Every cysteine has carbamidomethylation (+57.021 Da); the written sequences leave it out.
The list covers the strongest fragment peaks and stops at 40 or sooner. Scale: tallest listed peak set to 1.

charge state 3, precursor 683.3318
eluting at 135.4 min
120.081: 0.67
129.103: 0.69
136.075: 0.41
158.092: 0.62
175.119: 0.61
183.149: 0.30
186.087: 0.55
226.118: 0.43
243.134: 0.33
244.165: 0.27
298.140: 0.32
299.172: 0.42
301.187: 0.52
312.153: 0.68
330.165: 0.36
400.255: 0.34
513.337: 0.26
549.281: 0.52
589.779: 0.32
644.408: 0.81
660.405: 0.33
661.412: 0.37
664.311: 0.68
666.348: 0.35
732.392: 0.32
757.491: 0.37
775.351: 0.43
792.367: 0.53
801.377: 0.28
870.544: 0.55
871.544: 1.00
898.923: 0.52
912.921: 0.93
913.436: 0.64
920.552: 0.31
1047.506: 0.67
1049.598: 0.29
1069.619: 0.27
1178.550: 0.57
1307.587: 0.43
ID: NAIDTLLEMGEETAEKQR
Probability: 90%
Modified residues: none; Elemental formula: C84H142N24O33S; Precursor mass error: -7.6 ppm; Bond coverage: 6 of 17; Source protein: Eukaryotic translation initiation factor 3 subunit A (DPMN_164992, A0A9D4EW33); Observed mass: 2046.974 Da; Order not shown by the fragments: N1-A2, D4-L7, G10-Q17
Labelled peaks: 175.119 [y1], 1047.506 [y9], 1178.550 [y10], 589.779 [y10²⁺], 1307.587 [y11], 186.087 [b2], 299.172 [b3], 158.092 [a2], 312.153 [IDT-H2O internal], 330.165 [IDT internal]

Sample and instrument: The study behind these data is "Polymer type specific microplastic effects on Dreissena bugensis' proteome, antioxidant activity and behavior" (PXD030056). Taxon: Dreissena rostriformis bugensis. Recorded for this sample: material: digestive gland. Digestion protease: trypsin. Analysis was carried out on Q Exactive HF-X.